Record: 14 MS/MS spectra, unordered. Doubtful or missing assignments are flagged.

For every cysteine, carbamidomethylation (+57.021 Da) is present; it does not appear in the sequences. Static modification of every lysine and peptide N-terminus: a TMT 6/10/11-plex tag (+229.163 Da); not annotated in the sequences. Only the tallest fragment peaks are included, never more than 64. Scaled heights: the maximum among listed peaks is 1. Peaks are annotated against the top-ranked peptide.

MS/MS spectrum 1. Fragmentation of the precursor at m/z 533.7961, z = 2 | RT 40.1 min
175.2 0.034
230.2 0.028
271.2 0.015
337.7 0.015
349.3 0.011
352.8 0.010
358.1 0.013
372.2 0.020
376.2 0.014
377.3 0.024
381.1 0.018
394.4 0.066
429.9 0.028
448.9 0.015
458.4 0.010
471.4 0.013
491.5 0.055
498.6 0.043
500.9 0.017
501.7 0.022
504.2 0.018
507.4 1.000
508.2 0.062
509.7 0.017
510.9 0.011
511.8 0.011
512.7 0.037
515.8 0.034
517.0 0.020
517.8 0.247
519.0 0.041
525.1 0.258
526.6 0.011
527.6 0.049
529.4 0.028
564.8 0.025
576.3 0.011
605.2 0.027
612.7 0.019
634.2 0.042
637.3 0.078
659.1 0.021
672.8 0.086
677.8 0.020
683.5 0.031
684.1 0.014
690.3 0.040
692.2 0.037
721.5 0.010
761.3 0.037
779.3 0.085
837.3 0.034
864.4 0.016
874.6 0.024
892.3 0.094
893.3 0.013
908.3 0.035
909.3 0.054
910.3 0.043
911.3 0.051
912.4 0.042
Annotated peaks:
ion	m/z
y(1) +R	175.2
y(6)	690.3
b(1) +F	377.3
b(3) +NN	605.2
b(4) +S	692.2
b(5) +S	779.3
b(6) +L	892.3
b(5)-H2O	761.3
b(6) iso1	893.3
Ranked matches: {"FNNSSLR": 0.85, "something else": 0.15}

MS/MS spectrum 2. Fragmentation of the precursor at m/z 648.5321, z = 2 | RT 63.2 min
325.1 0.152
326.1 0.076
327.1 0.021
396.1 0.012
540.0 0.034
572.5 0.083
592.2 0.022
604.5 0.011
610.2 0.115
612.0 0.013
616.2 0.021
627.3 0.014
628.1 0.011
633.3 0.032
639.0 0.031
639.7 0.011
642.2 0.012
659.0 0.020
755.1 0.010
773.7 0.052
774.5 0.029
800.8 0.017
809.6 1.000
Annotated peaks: none
Ranked matches: no peptide assigned

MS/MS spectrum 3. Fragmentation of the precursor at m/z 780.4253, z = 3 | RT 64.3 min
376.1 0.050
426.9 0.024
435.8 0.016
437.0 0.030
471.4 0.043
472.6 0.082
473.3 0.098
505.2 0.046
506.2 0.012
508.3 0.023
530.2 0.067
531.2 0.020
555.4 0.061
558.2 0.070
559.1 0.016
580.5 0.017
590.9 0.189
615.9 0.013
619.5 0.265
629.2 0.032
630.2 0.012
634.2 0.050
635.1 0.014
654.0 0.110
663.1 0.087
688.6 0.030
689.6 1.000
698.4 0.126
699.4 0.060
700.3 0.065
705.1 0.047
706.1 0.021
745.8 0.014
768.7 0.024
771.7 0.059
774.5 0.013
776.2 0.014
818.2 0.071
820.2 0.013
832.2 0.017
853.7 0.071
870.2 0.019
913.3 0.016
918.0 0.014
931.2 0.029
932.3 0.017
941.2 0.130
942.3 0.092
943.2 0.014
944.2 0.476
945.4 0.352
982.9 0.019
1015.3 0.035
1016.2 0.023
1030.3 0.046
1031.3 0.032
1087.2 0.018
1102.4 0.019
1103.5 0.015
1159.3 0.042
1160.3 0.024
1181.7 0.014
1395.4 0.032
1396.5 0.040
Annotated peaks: none
Ranked matches: no peptide assigned

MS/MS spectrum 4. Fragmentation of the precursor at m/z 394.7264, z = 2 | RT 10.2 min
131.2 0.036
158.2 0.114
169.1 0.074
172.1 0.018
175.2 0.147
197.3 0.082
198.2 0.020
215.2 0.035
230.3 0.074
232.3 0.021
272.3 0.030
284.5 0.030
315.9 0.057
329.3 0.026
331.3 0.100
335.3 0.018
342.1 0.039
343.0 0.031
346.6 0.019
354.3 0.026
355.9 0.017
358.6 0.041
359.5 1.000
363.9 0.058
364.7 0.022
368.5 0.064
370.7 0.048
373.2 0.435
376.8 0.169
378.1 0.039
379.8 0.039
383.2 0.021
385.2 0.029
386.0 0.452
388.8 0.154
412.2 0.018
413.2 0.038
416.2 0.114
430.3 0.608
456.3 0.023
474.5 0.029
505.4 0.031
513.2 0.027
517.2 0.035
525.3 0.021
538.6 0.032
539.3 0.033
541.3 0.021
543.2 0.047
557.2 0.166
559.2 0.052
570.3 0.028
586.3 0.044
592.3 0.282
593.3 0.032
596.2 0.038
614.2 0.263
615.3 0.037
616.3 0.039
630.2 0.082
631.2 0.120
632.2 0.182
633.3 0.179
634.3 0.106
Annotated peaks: none
Ranked matches: no reliable match

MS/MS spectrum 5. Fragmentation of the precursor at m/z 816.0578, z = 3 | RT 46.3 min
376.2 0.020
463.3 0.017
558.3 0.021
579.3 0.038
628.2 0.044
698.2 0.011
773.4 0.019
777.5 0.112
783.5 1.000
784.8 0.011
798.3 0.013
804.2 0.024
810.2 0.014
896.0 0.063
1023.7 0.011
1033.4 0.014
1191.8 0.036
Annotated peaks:
ion	m/z
y(7)	773.4
y(11)	1191.8
y(16)^2	896.0
b(4)-H3PO4	558.3
b(9)-H3PO4^2	579.3
b(18)-H3PO4^2	1023.7
p-H3PO4^3	783.5
Ranked matches: {"ATSS(+79.97)LRQSDGTPYSSAQPQR": 0.50, "ATS(+79.97)SLRQSDGTPYSSAQPQR": 0.25, "AT(+79.97)SSLRQSDGTPYSSAQPQR": 0.15}
The doubt is over which residue is modified.

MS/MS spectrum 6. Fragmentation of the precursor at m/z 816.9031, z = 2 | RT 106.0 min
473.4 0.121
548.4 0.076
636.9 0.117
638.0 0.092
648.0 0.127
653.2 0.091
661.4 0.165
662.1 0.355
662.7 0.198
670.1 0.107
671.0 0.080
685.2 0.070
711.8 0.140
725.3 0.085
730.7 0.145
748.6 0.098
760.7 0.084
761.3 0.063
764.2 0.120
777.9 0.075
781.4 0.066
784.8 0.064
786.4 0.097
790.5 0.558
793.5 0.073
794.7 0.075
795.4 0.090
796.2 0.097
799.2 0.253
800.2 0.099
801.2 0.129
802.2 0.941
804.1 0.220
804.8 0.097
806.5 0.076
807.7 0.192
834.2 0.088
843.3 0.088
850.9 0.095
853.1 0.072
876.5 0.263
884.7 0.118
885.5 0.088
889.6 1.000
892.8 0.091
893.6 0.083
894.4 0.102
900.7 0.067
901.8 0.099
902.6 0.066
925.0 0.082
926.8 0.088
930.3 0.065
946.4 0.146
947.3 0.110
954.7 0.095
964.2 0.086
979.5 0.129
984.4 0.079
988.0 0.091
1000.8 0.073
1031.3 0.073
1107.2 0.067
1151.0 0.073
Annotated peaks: none
Ranked matches: no peptide assigned

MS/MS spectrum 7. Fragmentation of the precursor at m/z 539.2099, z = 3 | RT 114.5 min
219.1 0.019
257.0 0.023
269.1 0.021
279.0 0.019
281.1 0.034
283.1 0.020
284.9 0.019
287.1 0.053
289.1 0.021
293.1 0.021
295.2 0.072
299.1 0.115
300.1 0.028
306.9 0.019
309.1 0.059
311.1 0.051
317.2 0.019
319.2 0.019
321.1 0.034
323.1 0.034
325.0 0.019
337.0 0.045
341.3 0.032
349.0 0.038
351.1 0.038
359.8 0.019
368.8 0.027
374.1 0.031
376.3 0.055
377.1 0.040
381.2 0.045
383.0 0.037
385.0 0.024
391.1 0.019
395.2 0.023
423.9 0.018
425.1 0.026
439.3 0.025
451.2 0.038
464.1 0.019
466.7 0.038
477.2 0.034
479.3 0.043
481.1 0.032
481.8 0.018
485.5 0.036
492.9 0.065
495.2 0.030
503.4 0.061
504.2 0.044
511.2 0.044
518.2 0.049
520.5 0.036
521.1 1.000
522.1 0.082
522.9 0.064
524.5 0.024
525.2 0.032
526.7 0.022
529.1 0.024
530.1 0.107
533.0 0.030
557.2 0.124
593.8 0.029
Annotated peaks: none
Ranked matches: unidentified

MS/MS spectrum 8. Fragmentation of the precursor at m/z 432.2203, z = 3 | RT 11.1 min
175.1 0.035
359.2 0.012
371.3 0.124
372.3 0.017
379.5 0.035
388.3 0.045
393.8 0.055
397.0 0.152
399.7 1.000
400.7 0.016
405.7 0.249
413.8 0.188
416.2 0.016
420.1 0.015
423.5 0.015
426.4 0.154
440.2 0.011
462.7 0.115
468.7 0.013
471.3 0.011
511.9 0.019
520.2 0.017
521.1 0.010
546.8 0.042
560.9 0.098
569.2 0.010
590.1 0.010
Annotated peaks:
ion	m/z
y(1) +R	175.1
y(3) +PV	371.3
b(4)^2	379.5
b(5)^2 +S(+79.97)	462.7
b(7)^2 +PV	560.9
b(5)-H3PO4^2	413.8
p-H3PO4^3	399.7
p-H2O^3	426.4
y(3) iso1	372.3
Ranked matches: {"ENQRS(+79.97)PVR": 0.70, "something else": 0.30}

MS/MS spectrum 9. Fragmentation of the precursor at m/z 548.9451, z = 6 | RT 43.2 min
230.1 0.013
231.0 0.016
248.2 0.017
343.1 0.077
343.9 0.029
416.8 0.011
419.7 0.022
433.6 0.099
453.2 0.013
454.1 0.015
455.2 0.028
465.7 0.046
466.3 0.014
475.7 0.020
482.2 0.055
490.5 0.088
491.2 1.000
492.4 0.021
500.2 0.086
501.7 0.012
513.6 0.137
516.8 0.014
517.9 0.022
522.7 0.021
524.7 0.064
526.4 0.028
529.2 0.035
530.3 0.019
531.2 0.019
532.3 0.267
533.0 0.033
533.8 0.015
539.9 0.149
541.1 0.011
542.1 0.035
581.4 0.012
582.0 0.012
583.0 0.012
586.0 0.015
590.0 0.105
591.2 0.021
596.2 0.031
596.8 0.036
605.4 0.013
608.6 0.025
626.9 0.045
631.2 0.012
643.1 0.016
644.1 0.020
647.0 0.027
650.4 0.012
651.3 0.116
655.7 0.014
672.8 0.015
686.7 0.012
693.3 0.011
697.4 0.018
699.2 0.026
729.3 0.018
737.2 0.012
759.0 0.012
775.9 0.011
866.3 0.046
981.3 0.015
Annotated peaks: none
Ranked matches: no confident match

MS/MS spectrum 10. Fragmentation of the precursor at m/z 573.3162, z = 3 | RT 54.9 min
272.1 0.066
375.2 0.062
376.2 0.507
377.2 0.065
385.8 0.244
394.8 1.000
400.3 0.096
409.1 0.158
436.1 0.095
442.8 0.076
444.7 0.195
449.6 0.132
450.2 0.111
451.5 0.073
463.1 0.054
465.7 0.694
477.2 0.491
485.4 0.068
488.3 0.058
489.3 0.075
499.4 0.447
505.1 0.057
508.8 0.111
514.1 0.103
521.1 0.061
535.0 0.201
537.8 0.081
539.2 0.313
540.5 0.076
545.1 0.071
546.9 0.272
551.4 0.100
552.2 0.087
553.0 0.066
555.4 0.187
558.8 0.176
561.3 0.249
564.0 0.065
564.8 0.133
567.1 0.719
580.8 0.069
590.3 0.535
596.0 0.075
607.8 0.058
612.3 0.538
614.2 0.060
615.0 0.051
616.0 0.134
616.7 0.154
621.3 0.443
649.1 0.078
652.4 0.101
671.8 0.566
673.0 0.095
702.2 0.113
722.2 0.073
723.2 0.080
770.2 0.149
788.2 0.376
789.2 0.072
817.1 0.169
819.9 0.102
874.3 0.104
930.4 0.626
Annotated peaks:
ion	m/z
y(1) +K	376.2
y(2) +Y	539.2
y(3) +Y	702.2
y(9)^2	652.4
b(6)	817.1
b(6)^2	409.1
b(7)^2 +A	444.7
b(8)^2 +Q	508.8
b(9)^2 +Y	590.3
b(10)^2 +Y	671.8
b(6)-H2O^2	400.3
p-H2O^3	567.1
y(1) iso1	377.2
Ranked matches: {"QGMISAAQYYK": 0.65, "something else": 0.35}

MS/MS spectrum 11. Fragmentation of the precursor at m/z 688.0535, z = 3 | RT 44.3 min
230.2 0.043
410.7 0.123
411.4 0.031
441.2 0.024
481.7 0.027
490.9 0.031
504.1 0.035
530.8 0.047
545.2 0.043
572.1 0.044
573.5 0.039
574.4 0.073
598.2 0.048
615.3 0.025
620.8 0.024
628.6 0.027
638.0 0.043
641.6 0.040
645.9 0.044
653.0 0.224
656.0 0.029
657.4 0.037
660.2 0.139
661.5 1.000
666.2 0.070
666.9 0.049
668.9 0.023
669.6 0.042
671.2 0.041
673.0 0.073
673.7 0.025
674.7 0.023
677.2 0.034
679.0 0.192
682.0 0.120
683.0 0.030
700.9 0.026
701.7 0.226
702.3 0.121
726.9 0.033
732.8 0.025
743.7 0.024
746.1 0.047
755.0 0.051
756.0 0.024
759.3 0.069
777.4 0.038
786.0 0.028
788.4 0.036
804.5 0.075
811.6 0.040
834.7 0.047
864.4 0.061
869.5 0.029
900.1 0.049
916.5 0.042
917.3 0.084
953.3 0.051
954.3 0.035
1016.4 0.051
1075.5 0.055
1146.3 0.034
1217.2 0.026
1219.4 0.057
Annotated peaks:
ion	m/z
y(3)^2 +SKK	410.7
y(6)^2 +PID	573.5
y(8)^2 +PC	701.7
b(4)	660.2
b(6) +PC	917.3
p-H2O^3	682.0
Ranked matches: {"LSDDPCPIDSKK": 0.50, "something else": 0.50}

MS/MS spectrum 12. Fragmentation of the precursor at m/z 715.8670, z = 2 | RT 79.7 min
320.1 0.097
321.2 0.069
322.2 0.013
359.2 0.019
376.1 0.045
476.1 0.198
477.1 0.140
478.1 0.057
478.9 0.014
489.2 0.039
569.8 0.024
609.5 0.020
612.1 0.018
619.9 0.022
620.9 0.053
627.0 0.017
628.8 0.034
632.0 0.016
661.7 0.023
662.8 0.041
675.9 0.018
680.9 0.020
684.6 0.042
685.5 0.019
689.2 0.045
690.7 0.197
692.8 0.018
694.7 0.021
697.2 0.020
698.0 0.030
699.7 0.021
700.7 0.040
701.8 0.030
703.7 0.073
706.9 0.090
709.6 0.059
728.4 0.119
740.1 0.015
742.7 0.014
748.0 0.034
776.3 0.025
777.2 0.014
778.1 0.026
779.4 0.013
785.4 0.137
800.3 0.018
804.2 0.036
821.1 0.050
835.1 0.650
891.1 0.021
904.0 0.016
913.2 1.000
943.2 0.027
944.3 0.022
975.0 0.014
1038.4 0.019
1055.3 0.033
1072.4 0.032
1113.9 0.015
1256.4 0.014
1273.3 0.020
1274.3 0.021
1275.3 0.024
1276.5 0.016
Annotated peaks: none
Ranked matches: unidentified

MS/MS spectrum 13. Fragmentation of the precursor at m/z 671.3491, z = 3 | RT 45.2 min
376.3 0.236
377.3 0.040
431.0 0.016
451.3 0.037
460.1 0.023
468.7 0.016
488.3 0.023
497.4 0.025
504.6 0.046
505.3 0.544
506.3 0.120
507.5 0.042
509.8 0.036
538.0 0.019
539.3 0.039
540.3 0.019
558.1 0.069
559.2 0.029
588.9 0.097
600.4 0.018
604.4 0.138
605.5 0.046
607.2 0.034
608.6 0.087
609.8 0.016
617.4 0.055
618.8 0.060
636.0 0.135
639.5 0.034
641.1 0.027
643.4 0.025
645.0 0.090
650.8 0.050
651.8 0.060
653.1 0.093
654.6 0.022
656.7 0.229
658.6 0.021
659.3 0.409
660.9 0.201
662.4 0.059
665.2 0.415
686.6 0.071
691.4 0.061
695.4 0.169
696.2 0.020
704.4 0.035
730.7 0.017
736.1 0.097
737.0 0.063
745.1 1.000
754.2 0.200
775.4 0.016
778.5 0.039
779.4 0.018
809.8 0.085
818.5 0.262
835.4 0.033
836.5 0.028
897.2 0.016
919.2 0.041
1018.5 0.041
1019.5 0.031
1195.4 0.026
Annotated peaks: none
Ranked matches: unknown

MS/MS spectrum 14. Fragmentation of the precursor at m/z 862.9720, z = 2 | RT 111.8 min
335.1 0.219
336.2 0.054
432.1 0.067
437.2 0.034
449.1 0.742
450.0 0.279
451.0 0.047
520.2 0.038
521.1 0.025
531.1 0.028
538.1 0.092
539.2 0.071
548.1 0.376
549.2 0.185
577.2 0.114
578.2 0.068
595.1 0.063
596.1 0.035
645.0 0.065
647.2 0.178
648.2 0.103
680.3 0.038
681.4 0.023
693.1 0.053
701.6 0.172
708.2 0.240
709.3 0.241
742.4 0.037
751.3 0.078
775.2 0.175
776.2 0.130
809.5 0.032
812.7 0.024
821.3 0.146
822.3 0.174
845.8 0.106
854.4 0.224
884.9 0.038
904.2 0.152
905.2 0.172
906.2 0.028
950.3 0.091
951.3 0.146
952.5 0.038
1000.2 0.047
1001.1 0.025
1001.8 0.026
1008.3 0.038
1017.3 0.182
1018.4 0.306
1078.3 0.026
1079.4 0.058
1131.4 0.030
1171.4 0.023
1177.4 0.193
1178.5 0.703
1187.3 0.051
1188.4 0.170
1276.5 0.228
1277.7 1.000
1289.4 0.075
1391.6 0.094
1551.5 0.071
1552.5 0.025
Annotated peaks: none
Ranked matches: unknown

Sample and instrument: The biological material was derived from Mus musculus. Lysates acetone precipitated, reduced, alkylated, trypsin digested, TMT labelled and mixed, high pH reversed-phase fractionated into 24 concatenated fractions; nanoLC C18 on Orbitrap Fusion Lumos in SPS-MS3 mode. Enzyme: trypsin. Fragment ions were generated by CID. The fragment scans are low resolution (about ±0.5 m/z).